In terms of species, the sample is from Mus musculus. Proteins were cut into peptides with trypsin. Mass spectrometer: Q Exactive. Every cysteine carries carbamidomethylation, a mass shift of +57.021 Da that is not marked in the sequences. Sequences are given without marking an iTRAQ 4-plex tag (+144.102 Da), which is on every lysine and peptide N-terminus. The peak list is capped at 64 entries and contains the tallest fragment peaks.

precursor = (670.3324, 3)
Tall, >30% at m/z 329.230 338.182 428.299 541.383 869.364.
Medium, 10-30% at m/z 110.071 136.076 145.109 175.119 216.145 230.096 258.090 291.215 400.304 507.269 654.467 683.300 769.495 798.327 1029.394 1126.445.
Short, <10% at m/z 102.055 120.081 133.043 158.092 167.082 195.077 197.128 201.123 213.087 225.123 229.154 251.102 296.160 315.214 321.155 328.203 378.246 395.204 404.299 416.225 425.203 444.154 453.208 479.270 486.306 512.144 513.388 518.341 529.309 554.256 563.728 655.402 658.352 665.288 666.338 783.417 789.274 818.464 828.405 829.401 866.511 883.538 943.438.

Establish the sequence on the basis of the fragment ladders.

For precursor m/z 670.3324 and charge 3+: neutral mass 2007.975 Da.

y series, C-terminal end first, starting from the mass of water plus a proton (19.018):
y1 175.119: +156.101 = R
y2 338.182: +163.063 = Y
y3 453.208: +115.026 = D
y4 554.256: +101.048 = T
y5 683.300: +129.044 = E
y6 798.327: +115.027 = D
y7 869.364: +71.037 = A
y8 1029.394: +160.030 = C(+57.02)
y9 1126.445: +97.051 = P
Delta (MH+ - last y): 882.54 = residues left unassigned

b ions: N-terminus first, starting mass one proton (1.007):
b1 216.145: +215.138 = A with the terminal +144.10
b2 329.230: +113.085 = L/I
b3 428.299: +99.069 = V
b4 541.383: +113.084 = L/I
b5 654.467: +113.084 = L/I
b6 769.495: +115.028 = D
b7 883.538: +114.043 = N

Assigned peptide ALVLLDNPCADETDYR, theoretical mass 2007.969 Da. The ladders do not distinguish L from I.

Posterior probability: 99%
Fragment annotation:
102.055	imm. E
133.043	imm. C(cam)
136.076	imm. Y
145.109	whole tag
158.092	y1-NH3
175.119	y1
216.145	b1
230.096	int. PC-CO
258.090	int. PC
321.155	y2-NH3
329.230	b2
338.182	y2
400.304	a3
428.299	b3
444.154	int. PCAD
453.208	y3
513.388	a4
541.383	b4
554.256	y4
563.728	y9(2+)
654.467	b5
665.288	y5-H2O
683.300	y5
769.495	b6
798.327	y6
866.511	b7-NH3
869.364	y7
883.538	b7
1029.394	y8
1126.445	y9